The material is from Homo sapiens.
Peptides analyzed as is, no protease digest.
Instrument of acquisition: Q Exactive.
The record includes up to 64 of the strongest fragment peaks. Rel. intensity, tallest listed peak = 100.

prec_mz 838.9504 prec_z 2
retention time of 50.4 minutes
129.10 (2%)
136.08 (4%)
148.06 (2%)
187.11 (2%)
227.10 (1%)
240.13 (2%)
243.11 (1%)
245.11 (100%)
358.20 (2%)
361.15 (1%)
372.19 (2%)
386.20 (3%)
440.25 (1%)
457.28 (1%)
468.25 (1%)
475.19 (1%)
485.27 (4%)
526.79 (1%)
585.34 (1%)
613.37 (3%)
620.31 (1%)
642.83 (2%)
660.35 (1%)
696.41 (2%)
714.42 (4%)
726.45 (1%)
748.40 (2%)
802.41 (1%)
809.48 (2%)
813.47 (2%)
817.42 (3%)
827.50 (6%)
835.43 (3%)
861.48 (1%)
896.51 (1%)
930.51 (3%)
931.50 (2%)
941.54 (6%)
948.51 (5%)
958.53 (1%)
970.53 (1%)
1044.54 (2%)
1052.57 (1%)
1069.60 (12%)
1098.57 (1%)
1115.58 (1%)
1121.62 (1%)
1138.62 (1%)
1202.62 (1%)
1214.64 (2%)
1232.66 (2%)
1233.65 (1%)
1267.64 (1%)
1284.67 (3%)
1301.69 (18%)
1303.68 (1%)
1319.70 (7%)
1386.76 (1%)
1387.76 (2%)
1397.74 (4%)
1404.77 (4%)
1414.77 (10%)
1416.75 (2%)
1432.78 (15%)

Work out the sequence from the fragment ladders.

At charge 2+, a precursor m/z of 838.9504 gives a neutral mass of 1675.886 Da.

y ladder from the C-terminus, baseline water + proton = 19.018:
y1 148.06: +129.04 = E
y2 245.11: +97.05 = P
y3 358.20: +113.09 = L/I
Subtract the last y ion from the whole peptide (MH+): 1318.69 = a gap, not read here

The b-ion series, read from the N-terminus, with a start of 1.007 (one proton):
b2 187.11: +186.10 = a gap that fits S + V (order open)
b4 372.19: +185.08 = a gap that fits A + N, or G + Q (order open)
b5 485.27: +113.08 = L/I
b6 613.37: +128.10 = K
b7 714.42: +101.05 = T
b8 827.50: +113.08 = L/I
b9 941.54: +114.04 = N
b10 1069.60: +128.06 = Q
b11 1232.66: +163.06 = Y
b12 1319.70: +87.04 = S
b13 1432.78: +113.08 = L/I
From the last b ion to the whole peptide (MH+ - H2O): 226.10 = a gap that fits E + P (order open)

The steps fix [186.10 Da][185.08 Da]LKTLNQYSLPE, where a mass stands for residues that they leave open. I and L are not distinguished.

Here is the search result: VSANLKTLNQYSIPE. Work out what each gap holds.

186.10: VS, 186.100 by calculation
185.08: AN, 185.080 by calculation
Total: 1675.878 Da calculated, 1675.886 Da from the precursor.

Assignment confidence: very high, 99%
Peak assignments:
ion	m/z
y1	148.06
y2	245.11
y3	358.20
b2	187.11
b4	372.19
b5	485.27
b6	613.37
b7	714.42
b8	827.50
b9	941.54
b10	1069.60
b11	1232.66
b12	1319.70
b12++	660.35
b13	1432.78
y2-H2O	227.10
b3-H2O	240.13
b5-NH3	468.25
b7-H2O	696.41
b8-H2O	809.48
b10-NH3	1052.57
b10-NH3++	526.79
b11-H2O	1214.64
b12-H2O	1301.69
b13-H2O	1414.77
a5	457.28
internal-NQ	243.11
internal-SANL	386.20
imm(Y)	136.08